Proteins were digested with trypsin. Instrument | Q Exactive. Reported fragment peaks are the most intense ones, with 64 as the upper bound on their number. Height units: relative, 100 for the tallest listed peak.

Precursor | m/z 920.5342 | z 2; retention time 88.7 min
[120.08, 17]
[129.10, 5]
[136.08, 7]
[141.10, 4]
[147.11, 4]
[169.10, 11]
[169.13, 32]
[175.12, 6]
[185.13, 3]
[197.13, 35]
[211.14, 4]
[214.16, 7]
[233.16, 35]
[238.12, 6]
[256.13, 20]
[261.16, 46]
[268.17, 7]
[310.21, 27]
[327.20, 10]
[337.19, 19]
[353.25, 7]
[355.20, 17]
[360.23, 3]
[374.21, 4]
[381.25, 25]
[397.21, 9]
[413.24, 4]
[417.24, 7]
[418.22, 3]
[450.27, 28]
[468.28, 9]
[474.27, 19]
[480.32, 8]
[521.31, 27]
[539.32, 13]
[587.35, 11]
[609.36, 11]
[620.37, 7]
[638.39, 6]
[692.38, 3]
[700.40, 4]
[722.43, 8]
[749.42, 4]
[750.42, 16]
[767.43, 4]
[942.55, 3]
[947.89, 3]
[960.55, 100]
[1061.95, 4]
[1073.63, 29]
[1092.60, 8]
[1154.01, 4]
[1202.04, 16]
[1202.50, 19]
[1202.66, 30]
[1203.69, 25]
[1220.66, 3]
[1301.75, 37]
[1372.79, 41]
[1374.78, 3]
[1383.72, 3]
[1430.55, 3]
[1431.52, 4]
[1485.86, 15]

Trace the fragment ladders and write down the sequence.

In neutral form, the 2+ precursor at m/z 920.5342 has a mass of 1839.054 Da.

Reading from the C-terminal end, the y series starts at water plus a proton (19.018):
y1 147.11: +128.09 = K
y2 261.16: +114.05 = N
y3 360.23: +99.07 = V
y4 417.24: +57.01 = G
y5 474.27: +57.03 = G
y6 587.35: +113.08 = L/I
y7 750.42: +163.07 = Y
y9 960.55: +210.13 = possibly L/I + P
y10 1073.63: +113.08 = L/I
y11 1202.66: +129.03 = E
y(n) 1485.86: +283.20 = an unresolved gap
From the end of the y ladder to the whole peptide (MH+): 354.20 = an unresolved gap

The b-ion series, read from the N-terminus, with a start of 1.007 (one proton):
b(n) 256.13: +255.12 = an unresolved gap
b(n) 355.20: +99.07 = V
b(n) 468.28: +113.08 = L/I
b(n) 539.32: +71.04 = A
b(n) 638.39: +99.07 = V
b(n) 767.43: +129.04 = E

Partial sequence: (255.12 Da)VLAVEL(210.13 Da)YLGGVNK. Read L as L or I.

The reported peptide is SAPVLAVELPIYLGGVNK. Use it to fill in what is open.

255.12: SAP, 255.122 by calculation
210.13: PI, 210.137 by calculation
Whole peptide: calculated 1839.051 Da, measured 1839.054.

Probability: 99%
Annotated peaks:
- y1, 147.11
- y2, 261.16
- y3, 360.23
- y4, 417.24
- y5, 474.27
- y6, 587.35
- y7, 750.42
- y9, 960.55
- y10, 1073.63
- y11, 1202.66
- y12, 1301.75
- y13, 1372.79
- y14, 1485.86
- b3, 256.13
- b4, 355.20
- b5, 468.28
- b6, 539.32
- b7, 638.39
- b8, 767.43
- y1-H2O, 129.10
- b3-H2O, 238.12
- b4-H2O, 337.19
- b5-H2O, 450.27
- b6-H2O, 521.31
- b7-H2O, 620.37
- b8-H2O, 749.42
- a4, 327.20
- internal AP-CO, 141.10
- internal AP, 169.10
- internal PV-CO, 169.13
- internal LA, 185.13
- internal PV, 197.13
- internal LP, 211.14
- internal APV, 268.17
- internal PVL, 310.21
- internal PIY, 374.21
- internal APVL, 381.25
- internal LAVE, 413.24
- internal PVLAV, 480.32
- internal PVLAVE, 609.36
- imm. Y, 136.08